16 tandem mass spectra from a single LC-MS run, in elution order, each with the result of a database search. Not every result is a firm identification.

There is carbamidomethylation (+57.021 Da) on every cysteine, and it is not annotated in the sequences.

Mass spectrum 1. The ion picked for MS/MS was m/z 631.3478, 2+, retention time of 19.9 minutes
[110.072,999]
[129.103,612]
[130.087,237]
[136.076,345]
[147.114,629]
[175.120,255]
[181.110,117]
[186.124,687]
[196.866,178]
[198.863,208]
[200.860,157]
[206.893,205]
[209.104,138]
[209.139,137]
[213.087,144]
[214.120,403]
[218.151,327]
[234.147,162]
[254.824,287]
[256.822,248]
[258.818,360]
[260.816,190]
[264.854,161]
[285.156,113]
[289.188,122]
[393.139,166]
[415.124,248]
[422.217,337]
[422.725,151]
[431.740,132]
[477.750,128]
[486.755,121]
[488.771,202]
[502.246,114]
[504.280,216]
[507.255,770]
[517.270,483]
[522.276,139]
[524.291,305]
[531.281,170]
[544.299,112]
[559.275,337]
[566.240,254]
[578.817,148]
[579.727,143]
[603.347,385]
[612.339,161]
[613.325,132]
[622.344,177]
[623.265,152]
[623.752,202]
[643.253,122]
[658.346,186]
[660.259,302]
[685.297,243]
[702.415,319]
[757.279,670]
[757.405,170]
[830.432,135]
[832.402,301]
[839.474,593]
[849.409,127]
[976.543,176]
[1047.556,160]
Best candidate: NVAHHVVSQAAK with an M+1 precursor (near certain, 99%)
Peaks accounted for:
147.114 y1
218.151 y2
289.188 y3
504.280 y5
603.347 y6
702.415 y7
839.474 y8
976.543 y9
488.771 y9++
524.291 y10++
214.120 b2
285.156 b3
422.217 b4
559.275 b5
658.346 b6
757.405 b7
422.725 b8++
486.755 b9++
522.276 b10++
129.103 y1-H2O
130.087 y1-NH3
477.750 b9-H2O++
186.124 a2
531.281 a5
181.110 int AH-CO
209.104 int AH
110.072 Imm-H

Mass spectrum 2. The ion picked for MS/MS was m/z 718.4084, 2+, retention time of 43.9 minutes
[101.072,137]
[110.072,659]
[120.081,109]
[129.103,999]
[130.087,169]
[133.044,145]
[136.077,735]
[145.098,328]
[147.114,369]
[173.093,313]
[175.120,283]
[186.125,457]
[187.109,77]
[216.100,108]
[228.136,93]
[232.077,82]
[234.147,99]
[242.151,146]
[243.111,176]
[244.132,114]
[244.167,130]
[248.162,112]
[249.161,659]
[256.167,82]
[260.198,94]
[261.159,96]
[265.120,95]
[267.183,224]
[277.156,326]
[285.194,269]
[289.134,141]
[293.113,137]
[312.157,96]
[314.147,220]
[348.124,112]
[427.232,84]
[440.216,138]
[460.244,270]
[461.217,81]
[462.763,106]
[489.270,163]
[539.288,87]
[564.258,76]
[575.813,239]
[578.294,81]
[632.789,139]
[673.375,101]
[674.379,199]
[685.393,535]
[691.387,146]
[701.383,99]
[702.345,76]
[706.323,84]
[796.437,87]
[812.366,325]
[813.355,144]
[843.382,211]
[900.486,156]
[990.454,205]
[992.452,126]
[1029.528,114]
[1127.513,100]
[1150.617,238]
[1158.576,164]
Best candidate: GKVPEHITLPSEK with an M+1 precursor (near certain, 99%)
Peaks accounted for:
147.114 y1
460.244 y4
674.379 y6
462.763 y8++
1150.617 y10
575.813 y10++
186.125 b2
285.194 b3
129.103 y1-H2O
130.087 y1-NH3
267.183 b3-H2O
578.294 int PEHIT
691.387 int PEHITL
110.072 Imm-H

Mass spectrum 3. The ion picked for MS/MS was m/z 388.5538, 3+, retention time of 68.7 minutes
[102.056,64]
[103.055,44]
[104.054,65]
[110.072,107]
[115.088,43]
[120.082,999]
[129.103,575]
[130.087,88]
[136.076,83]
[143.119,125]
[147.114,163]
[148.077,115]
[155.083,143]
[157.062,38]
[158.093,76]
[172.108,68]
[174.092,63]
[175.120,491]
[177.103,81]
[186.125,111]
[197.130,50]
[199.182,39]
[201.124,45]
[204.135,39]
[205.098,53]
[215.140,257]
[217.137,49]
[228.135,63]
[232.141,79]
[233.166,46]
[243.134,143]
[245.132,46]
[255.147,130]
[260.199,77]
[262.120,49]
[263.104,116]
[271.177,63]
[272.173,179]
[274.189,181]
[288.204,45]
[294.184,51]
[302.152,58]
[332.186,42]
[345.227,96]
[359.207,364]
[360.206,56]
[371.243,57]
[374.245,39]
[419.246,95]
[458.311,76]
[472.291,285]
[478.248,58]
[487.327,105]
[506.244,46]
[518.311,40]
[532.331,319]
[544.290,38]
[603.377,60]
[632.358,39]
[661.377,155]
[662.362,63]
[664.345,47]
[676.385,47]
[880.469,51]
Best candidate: GKPGFGFLSPR with an M+1 precursor (near certain, 99%)
Peaks accounted for:
175.120 y1
272.173 y2
359.207 y3
472.291 y4
676.385 y6
880.469 y8
186.125 b2
544.290 b6
158.093 y1-NH3
255.147 y2-NH3
228.135 y4-NH3++
262.120 int GFG
302.152 int PGF
506.244 int PGFGF
120.082 Imm-F

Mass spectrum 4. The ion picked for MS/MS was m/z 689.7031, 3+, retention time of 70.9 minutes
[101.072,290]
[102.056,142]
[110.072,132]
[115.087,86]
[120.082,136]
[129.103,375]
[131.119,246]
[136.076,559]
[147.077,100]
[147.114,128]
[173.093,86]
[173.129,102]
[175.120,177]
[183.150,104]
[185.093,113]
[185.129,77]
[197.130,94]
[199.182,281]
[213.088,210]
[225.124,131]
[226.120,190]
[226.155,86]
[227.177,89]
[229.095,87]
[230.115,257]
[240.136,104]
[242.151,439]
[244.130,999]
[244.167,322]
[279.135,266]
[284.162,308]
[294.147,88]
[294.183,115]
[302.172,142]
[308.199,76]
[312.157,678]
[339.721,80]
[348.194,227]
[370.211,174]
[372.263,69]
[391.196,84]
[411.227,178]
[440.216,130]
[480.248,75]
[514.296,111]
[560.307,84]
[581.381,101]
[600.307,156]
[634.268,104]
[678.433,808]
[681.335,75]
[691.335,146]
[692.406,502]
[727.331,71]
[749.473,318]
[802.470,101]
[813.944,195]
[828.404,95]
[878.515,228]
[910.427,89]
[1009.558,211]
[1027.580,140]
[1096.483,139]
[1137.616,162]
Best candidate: DPVQPPIYEPQTSIEKPK with an M+1 precursor (very likely, 90%)
Peaks accounted for:
147.114 y1
244.167 y2
372.263 y3
802.470 y7
1027.580 y9
514.296 y9++
813.944 y14++
213.088 b2
312.157 b3
440.216 b4
129.103 y1-H2O
226.155 y2-H2O
242.151 y4-H2O++
294.147 b3-H2O
185.093 a2
284.162 a3
302.172 int TSI
308.199 int PPI
600.307 int PPIYE
101.072 Imm-Q
102.056 Imm-E
136.076 Imm-Y

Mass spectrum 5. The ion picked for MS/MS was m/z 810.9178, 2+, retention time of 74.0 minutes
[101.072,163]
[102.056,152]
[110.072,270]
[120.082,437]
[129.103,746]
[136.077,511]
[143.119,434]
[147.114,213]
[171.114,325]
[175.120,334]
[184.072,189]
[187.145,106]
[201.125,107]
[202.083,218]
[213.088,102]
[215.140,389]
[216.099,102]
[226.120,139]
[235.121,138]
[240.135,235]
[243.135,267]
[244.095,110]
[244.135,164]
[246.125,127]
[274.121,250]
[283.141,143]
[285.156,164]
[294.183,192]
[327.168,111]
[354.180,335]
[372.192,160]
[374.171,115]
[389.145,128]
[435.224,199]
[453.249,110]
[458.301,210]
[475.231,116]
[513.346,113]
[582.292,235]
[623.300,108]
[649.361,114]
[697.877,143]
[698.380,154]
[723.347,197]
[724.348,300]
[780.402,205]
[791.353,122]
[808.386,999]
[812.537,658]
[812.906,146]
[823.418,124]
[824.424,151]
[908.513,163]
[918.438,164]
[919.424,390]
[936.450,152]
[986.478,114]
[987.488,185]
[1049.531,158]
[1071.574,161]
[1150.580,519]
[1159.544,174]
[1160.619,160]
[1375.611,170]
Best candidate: GINSVTIQPEFSNSK (near certain, 99%)
Peaks accounted for:
147.114 y1
435.224 y4
582.292 y5
808.386 y7
936.450 y8
1049.531 y9
1150.580 y10
171.114 b2
285.156 b3
372.192 b4
129.103 y1-H2O
791.353 y7-NH3
918.438 y8-H2O
919.424 y8-NH3
354.180 b4-H2O
453.249 b5-H2O
143.119 a2
374.171 int PEF
101.072 Imm-Q
102.056 Imm-E
120.082 Imm-F

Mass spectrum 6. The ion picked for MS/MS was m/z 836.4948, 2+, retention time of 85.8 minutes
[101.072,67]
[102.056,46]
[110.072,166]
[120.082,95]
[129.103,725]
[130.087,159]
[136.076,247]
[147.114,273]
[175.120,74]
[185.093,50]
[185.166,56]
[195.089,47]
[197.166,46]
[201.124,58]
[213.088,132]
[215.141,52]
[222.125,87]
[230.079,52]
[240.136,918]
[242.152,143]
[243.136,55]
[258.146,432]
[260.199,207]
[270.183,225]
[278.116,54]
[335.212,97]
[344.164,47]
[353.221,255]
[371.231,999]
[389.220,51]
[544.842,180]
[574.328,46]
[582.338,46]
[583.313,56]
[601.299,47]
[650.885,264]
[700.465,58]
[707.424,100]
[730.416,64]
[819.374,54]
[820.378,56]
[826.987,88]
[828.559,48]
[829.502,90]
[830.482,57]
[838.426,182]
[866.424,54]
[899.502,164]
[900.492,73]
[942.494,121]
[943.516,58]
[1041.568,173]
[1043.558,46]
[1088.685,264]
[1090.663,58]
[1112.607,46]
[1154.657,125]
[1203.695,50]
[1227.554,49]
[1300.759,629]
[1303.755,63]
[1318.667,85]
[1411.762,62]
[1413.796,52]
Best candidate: EKIPDPYKVELVLK with an M+1 precursor (near certain, 99%)
Peaks accounted for:
147.114 y1
260.199 y2
700.465 y6
828.559 y7
1088.685 y9
544.842 y9++
1300.759 y11
650.885 y11++
707.424 y12++
258.146 b2
371.231 b3
583.313 b5
129.103 y1-H2O
130.087 y1-NH3
240.136 b2-H2O
353.221 b3-H2O
102.056 a1
826.987 prec-H2O++
185.093 int PD-CO
213.088 int PD
215.141 int EL-CO
243.136 int EL
389.220 int PYK
601.299 int PDPYK
730.416 int PYKVEL
136.076 Imm-Y

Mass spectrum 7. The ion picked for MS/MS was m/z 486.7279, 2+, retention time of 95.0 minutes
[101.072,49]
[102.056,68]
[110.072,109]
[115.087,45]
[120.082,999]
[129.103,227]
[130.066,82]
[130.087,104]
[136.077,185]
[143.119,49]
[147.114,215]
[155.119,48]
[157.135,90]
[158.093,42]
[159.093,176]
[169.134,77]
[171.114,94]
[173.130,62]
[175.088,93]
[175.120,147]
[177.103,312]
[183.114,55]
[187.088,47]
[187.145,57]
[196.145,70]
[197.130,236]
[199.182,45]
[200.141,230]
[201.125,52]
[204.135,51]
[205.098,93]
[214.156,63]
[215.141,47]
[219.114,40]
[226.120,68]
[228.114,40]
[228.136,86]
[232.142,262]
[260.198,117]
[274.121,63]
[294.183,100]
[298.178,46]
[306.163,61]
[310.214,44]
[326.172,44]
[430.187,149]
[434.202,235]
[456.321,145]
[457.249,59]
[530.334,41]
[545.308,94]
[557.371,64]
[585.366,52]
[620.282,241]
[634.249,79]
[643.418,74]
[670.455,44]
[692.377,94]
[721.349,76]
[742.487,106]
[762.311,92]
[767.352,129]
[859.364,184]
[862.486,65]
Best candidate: GFFWSDGR with an M+1 precursor (near certain, 99%)
Peaks accounted for:
175.120 y1
232.142 y2
434.202 y4
620.282 y5
767.352 y6
205.098 b2
158.093 y1-NH3
187.088 b2-H2O
177.103 a2
120.082 Imm-F
159.093 Imm-W

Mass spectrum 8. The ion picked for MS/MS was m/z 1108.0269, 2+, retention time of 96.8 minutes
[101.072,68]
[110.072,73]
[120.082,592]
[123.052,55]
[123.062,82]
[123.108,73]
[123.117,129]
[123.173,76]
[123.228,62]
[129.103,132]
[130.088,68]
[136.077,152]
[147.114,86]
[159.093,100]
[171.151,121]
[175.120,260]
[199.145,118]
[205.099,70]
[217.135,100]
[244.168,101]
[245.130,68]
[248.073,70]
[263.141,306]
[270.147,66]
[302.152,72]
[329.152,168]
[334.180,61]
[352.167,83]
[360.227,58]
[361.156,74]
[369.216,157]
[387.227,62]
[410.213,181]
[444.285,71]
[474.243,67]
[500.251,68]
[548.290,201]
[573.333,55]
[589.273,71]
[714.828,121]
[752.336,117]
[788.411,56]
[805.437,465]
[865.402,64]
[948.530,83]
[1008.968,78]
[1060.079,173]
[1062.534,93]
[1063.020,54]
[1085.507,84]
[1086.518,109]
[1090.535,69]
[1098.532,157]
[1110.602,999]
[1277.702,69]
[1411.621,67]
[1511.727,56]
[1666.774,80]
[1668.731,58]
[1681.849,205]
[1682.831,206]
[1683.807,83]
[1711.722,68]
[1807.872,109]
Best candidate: VVSTVWNSCFNDTRPFER with an M+1 precursor (very likely, 85%)
Peaks accounted for:
175.120 y1
548.290 y4
805.437 y6
714.828 y11++
199.145 b2
387.227 b4
1666.774 b14
788.411 y6-NH3
1411.621 y11-NH3
1711.722 y13-NH3
369.216 b4-H2O
171.151 a2
1098.532 prec-H2O++
120.082 Imm-F
159.093 Imm-W

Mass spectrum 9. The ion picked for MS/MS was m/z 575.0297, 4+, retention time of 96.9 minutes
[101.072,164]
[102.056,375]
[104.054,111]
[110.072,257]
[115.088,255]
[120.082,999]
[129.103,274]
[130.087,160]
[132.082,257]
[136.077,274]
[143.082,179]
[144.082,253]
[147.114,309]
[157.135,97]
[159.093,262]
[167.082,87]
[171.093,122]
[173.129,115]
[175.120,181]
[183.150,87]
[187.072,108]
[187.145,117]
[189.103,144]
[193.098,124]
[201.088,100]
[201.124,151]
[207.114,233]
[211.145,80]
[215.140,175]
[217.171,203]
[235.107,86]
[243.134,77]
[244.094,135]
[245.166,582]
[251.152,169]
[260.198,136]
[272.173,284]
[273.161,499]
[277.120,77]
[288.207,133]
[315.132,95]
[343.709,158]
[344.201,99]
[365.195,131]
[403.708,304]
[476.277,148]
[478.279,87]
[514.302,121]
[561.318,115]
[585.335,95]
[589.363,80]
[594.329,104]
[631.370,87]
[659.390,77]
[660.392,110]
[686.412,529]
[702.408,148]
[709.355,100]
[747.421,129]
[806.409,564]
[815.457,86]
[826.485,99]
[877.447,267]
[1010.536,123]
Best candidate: AAGGEAWADQHDVASQAEEIIK with an M+1 precursor (very likely, 90%)
Peaks accounted for:
147.114 y1
260.198 y2
187.145 y3++
631.370 y5
702.408 y6
143.082 b2
129.103 y1-H2O
130.087 y1-NH3
115.088 a2
101.072 Imm-Q
102.056 Imm-E
110.072 Imm-H
159.093 Imm-W

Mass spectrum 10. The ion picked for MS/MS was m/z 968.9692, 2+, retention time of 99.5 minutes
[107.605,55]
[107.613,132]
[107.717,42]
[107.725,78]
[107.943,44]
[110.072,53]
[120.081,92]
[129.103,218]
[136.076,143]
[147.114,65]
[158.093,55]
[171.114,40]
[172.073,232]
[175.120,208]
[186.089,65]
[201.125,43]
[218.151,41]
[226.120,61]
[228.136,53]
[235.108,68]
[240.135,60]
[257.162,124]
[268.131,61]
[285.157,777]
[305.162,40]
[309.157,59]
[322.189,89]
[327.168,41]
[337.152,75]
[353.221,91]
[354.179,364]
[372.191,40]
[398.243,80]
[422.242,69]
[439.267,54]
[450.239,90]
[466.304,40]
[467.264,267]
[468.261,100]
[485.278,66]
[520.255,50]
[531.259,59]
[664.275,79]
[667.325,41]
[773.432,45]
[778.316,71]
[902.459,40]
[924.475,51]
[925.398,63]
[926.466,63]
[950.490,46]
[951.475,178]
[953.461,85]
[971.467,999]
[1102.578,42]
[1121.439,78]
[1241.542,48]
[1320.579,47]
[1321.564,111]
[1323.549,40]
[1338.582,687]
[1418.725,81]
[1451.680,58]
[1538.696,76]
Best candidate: NGLLSIPSTQFNGCNDAK with an M+1 precursor (near certain, 99%)
Peaks accounted for:
147.114 y1
218.151 y2
664.275 y6
778.316 y7
925.398 y8
1241.542 y11
1338.582 y12
1451.680 y13
1538.696 y14
172.073 b2
285.157 b3
398.243 b4
485.278 b5
129.103 y1-H2O
201.125 y2-NH3
1320.579 y12-H2O
1321.564 y12-NH3
268.131 b3-NH3
467.264 b5-H2O
257.162 a3
171.114 int GL
120.081 Imm-F

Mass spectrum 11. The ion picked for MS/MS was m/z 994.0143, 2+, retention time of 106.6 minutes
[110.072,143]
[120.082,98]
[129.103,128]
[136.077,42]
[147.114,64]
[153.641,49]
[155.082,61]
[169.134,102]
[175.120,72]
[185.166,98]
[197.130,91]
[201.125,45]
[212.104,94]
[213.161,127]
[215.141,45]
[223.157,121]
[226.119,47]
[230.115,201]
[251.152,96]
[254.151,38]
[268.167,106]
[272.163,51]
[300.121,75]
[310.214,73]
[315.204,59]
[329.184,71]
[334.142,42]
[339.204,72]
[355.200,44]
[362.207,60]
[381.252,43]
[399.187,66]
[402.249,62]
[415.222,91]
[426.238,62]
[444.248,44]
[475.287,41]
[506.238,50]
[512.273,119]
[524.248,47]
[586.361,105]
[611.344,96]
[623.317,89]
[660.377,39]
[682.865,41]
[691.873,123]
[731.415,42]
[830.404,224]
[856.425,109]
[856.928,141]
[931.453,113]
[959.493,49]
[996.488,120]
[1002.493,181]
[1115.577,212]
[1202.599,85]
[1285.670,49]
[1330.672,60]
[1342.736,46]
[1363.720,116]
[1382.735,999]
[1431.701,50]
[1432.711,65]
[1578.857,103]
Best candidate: HIDSAVPIILNAYESSEK with an M+1 precursor (toss-up, 55%)
Peaks accounted for:
147.114 y1
1363.720 y12
251.152 b2
524.248 b5
623.317 b6
129.103 y1-H2O
506.238 b5-H2O
223.157 a2
110.072 Imm-H
136.077 Imm-Y

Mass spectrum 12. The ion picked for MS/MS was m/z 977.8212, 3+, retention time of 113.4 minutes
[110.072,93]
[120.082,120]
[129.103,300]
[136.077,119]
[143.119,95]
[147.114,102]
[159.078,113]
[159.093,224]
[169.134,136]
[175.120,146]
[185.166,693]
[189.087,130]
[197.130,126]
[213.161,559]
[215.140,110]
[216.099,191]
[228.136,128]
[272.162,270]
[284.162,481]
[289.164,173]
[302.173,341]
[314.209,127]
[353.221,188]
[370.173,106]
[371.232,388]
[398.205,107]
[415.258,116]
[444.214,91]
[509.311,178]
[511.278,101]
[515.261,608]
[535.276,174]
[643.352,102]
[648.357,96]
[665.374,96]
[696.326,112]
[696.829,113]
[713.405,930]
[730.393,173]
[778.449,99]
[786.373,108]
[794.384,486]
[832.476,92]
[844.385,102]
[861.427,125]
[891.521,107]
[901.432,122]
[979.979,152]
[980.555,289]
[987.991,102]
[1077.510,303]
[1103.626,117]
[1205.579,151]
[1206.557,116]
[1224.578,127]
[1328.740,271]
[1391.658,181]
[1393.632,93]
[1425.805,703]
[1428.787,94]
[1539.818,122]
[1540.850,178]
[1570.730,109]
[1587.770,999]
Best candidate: VITGIGN[Deamidated]GMNTATIPVWQSEMSKPENR (toss-up, 50%); else VITGIGNGMN[Deamidated]TATIPVWQSEMSKPENR (long shot, 10%)
The peaks do not settle the modification site.
Peaks accounted for, assuming the first:
175.120 y1
289.164 y2
515.261 y4
643.352 y5
730.393 y6
861.427 y7
1077.510 y9
1205.579 y10
1391.658 y11
696.326 y11++
1587.770 y13
794.384 y13++
1224.578 y22++
213.161 b2
314.209 b3
371.232 b4
1570.730 y13-NH3
353.221 b4-H2O
185.166 a2
159.078 int TG
169.134 int PV-CO
197.130 int PV
215.140 int IT
216.099 int NT
228.136 int GIG
272.162 int ITG
159.093 Imm-W
696.829 y11++ iso1

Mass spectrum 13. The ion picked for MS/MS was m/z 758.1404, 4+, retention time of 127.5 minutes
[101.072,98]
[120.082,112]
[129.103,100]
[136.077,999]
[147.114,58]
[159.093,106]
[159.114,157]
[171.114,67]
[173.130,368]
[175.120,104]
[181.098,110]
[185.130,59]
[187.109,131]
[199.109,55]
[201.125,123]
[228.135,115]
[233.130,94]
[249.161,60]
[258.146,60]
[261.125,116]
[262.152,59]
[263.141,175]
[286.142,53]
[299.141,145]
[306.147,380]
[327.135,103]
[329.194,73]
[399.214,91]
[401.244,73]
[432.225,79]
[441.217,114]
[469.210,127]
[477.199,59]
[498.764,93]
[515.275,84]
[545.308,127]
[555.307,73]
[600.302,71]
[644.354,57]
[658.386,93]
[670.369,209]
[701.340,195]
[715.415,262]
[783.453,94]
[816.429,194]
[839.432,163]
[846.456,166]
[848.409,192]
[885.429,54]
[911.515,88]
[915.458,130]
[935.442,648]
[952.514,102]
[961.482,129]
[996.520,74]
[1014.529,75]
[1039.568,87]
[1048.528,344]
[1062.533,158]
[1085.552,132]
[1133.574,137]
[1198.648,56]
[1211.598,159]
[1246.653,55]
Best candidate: SLGEVLKDNELPYSEWQQQISALHSR with an M+2 precursor (very likely, 90%)
Peaks accounted for:
175.120 y1
262.152 y2
399.214 y3
670.369 y6
783.453 y7
911.515 y8
1039.568 y9
915.458 y15++
201.125 b2
258.146 b3
1085.552 b10
1198.648 b11
173.130 a2
286.142 int GEV
477.199 int PYSE
101.072 Imm-Q
136.077 Imm-Y
159.093 Imm-W

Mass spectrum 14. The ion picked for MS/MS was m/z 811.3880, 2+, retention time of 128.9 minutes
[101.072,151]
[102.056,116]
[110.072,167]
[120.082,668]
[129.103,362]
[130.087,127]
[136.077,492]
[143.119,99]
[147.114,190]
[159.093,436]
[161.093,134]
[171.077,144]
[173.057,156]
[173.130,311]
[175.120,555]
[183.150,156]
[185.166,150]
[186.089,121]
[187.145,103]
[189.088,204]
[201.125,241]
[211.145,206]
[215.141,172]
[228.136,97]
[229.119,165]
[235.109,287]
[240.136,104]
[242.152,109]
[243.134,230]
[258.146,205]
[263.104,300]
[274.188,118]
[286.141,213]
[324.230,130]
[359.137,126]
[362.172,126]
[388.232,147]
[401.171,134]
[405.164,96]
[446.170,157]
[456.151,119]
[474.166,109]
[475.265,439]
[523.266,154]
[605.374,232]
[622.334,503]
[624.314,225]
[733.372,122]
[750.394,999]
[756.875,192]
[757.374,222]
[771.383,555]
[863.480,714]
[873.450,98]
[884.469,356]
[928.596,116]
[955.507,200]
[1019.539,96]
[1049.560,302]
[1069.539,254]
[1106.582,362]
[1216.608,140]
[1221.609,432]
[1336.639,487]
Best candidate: DGIDN[Deamidated]GWIQFSNVR (near certain, 99%)
Peaks accounted for:
175.120 y1
274.188 y2
388.232 y3
475.265 y4
622.334 y5
750.394 y6
863.480 y7
1049.560 y8
1106.582 y9
1221.609 y10
1336.639 y11
173.057 b2
286.141 b3
401.171 b4
733.372 y6-NH3
258.146 a3
201.125 int ID-CO
229.119 int ID
235.109 int FS
242.152 int IQ
359.137 int N[Deamidated]GW
474.166 int DN[Deamidated]GW
101.072 Imm-Q
120.082 Imm-F
159.093 Imm-W

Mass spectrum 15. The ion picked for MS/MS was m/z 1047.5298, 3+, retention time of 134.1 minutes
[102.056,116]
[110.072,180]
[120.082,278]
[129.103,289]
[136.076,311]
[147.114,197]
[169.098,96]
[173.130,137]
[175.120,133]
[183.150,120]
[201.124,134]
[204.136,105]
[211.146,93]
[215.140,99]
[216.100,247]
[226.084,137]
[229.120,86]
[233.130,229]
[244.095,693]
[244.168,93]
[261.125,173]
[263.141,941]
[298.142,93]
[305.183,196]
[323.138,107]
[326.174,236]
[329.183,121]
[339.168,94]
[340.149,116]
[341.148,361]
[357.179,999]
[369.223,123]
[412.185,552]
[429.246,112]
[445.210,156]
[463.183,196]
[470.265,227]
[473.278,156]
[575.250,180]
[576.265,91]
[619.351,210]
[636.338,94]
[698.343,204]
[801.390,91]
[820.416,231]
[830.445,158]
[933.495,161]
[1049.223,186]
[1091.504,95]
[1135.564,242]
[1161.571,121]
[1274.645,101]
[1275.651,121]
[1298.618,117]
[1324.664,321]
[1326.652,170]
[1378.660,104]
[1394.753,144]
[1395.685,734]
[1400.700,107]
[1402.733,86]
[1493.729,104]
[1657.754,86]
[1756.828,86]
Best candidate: NELIFNVNN[Deamidated]KPAFEIPYSDISNSNLTGK with an M+1 precursor (toss-up, 45%); else NELIFNVN[Deamidated]NKPAFEIPYSDISNSNLTGK with an M+1 precursor (long shot, 35%); else NELIFNVNNKPAFEIPYSDISNSNLTGK with an M+2 precursor (long shot, 5%)
A deamidated peptide is hard to tell from a heavier isotope of the unmodified one.
Peaks accounted for, assuming the first:
147.114 y1
204.136 y2
305.183 y3
619.351 y6
820.416 y8
933.495 y9
1135.564 y11
1298.618 y12
1395.685 y13
698.343 y13++
244.095 b2
357.179 b3
470.265 b4
830.445 b7
129.103 y1-H2O
201.124 y4-NH3++
1378.660 y13-NH3
1326.652 y24-H2O++
226.084 b2-H2O
339.168 b3-H2O
340.149 b3-NH3
216.100 a2
329.183 a3
169.098 int PA
183.150 int IP-CO
211.146 int IP
215.140 int LT
229.120 int DI
233.130 int PY-CO
261.125 int PY
445.210 int PAFE
463.183 int PYSD
102.056 Imm-E
120.082 Imm-F
136.076 Imm-Y

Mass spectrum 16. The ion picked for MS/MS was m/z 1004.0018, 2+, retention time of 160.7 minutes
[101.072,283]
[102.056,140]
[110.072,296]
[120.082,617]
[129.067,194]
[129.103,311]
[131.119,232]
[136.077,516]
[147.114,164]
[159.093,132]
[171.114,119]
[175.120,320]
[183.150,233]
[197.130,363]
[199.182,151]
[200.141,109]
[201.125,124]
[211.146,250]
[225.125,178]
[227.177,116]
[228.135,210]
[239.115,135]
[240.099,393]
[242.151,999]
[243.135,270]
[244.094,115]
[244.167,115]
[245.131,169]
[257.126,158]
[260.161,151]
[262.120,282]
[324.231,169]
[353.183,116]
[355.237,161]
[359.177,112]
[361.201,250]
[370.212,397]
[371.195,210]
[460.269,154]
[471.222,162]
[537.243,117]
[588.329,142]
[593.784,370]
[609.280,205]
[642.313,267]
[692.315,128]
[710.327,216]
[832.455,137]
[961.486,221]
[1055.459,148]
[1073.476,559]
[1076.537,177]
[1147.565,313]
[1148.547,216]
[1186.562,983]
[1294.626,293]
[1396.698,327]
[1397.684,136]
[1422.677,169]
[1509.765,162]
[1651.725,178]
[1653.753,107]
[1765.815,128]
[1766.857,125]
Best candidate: IQINDQFADEMLQVWR with an M+1 precursor (very likely, 95%)
Peaks accounted for:
175.120 y1
361.201 y2
460.269 y3
588.329 y4
832.455 y6
1147.565 y9
1294.626 y10
242.151 b2
355.237 b3
225.125 b2-NH3
471.222 int QIND
101.072 Imm-Q
102.056 Imm-E
120.082 Imm-F
159.093 Imm-W

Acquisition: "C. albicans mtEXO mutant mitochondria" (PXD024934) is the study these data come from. The material is from Candida albicans. The study examines how loss of the main mitochondrial RNA-degrading complex (mtEXO) changes the mitochondrial proteome of Candida albicans. Proteins from mitochondria isolated from mutant and control strains were compared by LC-MS/MS. Conditions of this sample: material: isolated mitochondria; extract: FASP trypsin digest. Digestion was done with trypsin. Precursors were fragmented using HCD; instrument: LTQ Orbitrap Elite.